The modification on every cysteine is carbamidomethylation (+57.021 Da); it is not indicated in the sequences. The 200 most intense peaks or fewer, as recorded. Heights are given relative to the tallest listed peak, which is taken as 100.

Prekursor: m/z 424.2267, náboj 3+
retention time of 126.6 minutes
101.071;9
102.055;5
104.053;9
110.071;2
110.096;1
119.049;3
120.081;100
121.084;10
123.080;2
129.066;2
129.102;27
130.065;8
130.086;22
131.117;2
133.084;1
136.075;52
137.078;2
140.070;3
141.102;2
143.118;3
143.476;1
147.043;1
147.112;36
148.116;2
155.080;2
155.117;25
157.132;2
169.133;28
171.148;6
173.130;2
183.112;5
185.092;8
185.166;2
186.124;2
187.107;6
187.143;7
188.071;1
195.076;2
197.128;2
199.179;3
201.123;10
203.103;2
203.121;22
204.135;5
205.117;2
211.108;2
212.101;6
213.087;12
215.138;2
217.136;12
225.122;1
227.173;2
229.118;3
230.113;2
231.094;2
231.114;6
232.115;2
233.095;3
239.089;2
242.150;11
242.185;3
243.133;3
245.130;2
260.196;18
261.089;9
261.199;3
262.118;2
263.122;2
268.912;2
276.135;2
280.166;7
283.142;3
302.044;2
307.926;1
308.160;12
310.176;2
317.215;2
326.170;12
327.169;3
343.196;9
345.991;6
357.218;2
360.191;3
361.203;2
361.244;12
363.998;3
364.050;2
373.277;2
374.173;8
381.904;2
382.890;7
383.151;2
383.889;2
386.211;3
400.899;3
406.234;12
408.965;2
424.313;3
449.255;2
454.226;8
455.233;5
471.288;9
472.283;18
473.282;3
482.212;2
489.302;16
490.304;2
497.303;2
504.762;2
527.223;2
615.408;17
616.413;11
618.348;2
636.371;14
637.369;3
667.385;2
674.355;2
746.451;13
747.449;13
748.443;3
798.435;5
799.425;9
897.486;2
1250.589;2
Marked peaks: 147.112 y1 +K, 260.196 y2 +L, 361.244 y3 +T, 489.302 y4 +Q, 636.371 y5 +F, 231.094 b2 +ET, 129.102 y1-H2O, 130.086 y1-NH3, 242.185 y2-H2O, 471.288 y4-H2O, 310.176 y5-NH3²⁺, 213.087 b2-H2O, 326.170 b3-H2O, 454.226 b4-H2O, 102.055 a1, 203.103 a2, 187.143 internal-TL-CO, 197.128 internal-TL-H2O, 212.101 internal-QT-H2O, 215.138 internal-TL, 230.113 internal-QT, 242.150 internal-LQ, 276.135 internal-FQ, 343.196 internal-TLQ, 101.071 imm(Q), 120.081 imm(F), 136.075 imm(Y), 121.084 imm(F) iso1, 137.078 imm(Y) iso1, 148.116 y1 iso1, 261.199 y2 iso1, 455.233 b4-H2O iso1, 490.304 y4 iso1, 637.369 y5 iso1
Peptide matches: {"ETLQYFQTLK": "very strong"}
Molecular formula: C59H91N13O18
Error: -1.8 ppm
Neutral mass: 1269.658 Da
Order taken from the database: E1-T2, L3-Y5

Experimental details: The biological material was derived from Homo sapiens. Sample details: material: colorectal tissue, microdissected cells (FFPE); clinical group: normal mucosa. Proteolysis was carried out with trypsin. The spectra were recorded with HCD fragmentation.